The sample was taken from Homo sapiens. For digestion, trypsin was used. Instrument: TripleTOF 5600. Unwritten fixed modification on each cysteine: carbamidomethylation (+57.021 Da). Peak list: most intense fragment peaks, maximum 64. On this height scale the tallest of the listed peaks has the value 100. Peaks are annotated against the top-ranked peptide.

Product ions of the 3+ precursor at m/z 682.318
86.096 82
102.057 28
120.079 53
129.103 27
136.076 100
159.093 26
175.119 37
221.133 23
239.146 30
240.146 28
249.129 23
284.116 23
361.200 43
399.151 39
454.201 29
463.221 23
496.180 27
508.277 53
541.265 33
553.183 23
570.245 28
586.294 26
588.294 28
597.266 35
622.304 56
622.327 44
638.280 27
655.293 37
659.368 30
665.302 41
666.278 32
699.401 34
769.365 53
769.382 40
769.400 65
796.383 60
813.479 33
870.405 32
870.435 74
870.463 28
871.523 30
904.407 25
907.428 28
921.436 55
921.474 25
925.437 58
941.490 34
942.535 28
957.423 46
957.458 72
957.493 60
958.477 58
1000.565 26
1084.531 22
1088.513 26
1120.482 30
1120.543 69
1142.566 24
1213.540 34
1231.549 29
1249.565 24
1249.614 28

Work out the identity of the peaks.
[(175.12, "y1+"), (361.20, "y2+"), (508.28, "y3+"), (622.30, "y4+"), (769.38, "y5+"), (870.44, "y6+"), (957.46, "y7+"), (1120.54, "y8+"), (1249.57, "y9+"), (796.38, "b8+"), (925.44, "b9+"), (1088.51, "b10+"), (1231.55, "y9-H2O+"), (957.42, "y16-NH3++"), (496.18, "b5-NH3+"), (553.18, "b6-NH3+"), (665.30, "b7-H2O+"), (666.28, "b7-NH3+"), (907.43, "b9-H2O+"), (399.15, "internal PEGD"), (86.10, "immonium L/I"), (102.06, "immonium E"), (120.08, "immonium F"), (136.08, "immonium Y"), (159.09, "immonium W")]

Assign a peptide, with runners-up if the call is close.
NPEGDGLLEYSTFNFWR (99%)

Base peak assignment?
m/z 136.076 is due to immonium Y, that is, the immonium ion of tyrosine.

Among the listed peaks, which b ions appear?
b8, b9 and b10.

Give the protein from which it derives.
Protein AF1q (MLLT11, Q13015), residues 60 to 76.